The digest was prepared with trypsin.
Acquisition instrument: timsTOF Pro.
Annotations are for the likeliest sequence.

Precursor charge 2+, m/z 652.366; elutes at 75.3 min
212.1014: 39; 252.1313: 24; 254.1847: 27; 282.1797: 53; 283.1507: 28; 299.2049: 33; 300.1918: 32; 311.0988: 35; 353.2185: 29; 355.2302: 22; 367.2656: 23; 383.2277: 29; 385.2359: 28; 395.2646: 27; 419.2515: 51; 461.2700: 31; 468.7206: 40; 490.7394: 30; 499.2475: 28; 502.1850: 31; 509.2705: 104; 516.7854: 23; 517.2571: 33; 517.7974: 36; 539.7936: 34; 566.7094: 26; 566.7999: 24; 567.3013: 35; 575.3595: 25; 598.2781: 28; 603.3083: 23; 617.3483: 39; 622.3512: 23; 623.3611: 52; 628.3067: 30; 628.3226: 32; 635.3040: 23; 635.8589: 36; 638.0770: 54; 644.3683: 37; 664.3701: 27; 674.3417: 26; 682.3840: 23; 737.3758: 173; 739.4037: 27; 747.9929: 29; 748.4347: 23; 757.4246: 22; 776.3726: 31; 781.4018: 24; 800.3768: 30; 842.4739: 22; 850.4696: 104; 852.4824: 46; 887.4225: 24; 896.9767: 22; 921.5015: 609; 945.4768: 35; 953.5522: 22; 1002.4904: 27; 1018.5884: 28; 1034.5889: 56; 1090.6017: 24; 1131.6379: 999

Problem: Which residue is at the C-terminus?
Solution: It is lysine (K).

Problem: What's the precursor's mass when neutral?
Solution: Taking the proton mass 1.00728 off the m/z and then multiplying by 2 gives 1302.717 Da.

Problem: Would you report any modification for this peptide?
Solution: Nope.

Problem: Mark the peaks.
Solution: {"509.27": "y4", "622.35": "y5", "737.38": "y6", "850.47": "y7", "921.50": "y8", "1034.59": "y9", "517.80": "y9^2", "1131.64": "y10", "383.23": "b4", "682.38": "b7", "252.13": "b3-18", "664.37": "b7-18", "355.23": "a4", "282.18": "internal PIA", "395.26": "internal PIAL"}

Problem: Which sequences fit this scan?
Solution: ATPIALDIFNTK
Certainty: very strong, 99%